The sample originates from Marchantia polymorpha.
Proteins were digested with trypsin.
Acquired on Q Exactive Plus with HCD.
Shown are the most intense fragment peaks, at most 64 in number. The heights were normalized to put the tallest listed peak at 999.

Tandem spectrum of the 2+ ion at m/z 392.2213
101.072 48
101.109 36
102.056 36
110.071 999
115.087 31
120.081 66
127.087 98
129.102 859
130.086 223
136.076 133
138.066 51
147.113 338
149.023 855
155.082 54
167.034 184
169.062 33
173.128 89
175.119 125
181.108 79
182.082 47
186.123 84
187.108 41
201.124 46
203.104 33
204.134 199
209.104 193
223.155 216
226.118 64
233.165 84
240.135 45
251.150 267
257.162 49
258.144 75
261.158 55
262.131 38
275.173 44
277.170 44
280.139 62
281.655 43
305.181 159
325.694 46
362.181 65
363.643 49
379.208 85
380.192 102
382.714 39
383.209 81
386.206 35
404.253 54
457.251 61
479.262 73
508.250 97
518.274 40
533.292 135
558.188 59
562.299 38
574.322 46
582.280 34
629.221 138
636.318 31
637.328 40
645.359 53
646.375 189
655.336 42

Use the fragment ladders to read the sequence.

The precursor is at m/z 392.2213, its charge is 2+, and its neutral mass is 782.428 Da.

Reading from the C-terminal end, the y series starts at water plus a proton (19.018):
y1 147.113: +128.095 = K
y2 204.134: +57.021 = G
y3 305.181: +101.047 = T
y4 404.253: +99.072 = V
y5 533.292: +129.039 = E
y6 646.375: +113.083 = L/I
Gap between the last y ion and the whole peptide (MH+): 137.06 = H

Beginning at a proton (1.007), read the b ions from the N-terminus:
b2 251.150: +250.143 = a gap consistent with H + L/I
b3 380.192: +129.042 = E
b4 479.262: +99.070 = V
b6 637.328: +158.066 = a gap consistent with A + S, or G + T
Final b -> MH+ less water: 128.10 = K

The sequence assigned to this spectrum is HLEVTGK, and its computed mass is 782.429 Da. The steps do not tell L from I, so the letters chosen there are not shown by the ladders.

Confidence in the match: 0.99
Explained peaks:
147.113 y1+
204.134 y2+
305.181 y3+
404.253 y4+
533.292 y5+
646.375 y6+
251.150 b2+
380.192 b3+
479.262 b4+
240.135 b4++
637.328 b6+
129.102 y1-H2O+
130.086 y1-NH3+
186.123 y2-H2O+
187.108 y2-NH3+
258.144 y5-H2O++
362.181 b3-H2O+
562.299 b5-H2O+
281.655 b5-H2O++
223.155 a2+
173.128 int(VT-CO)
201.124 int(VT)
101.109 imm. K
102.056 imm. E
110.071 imm. H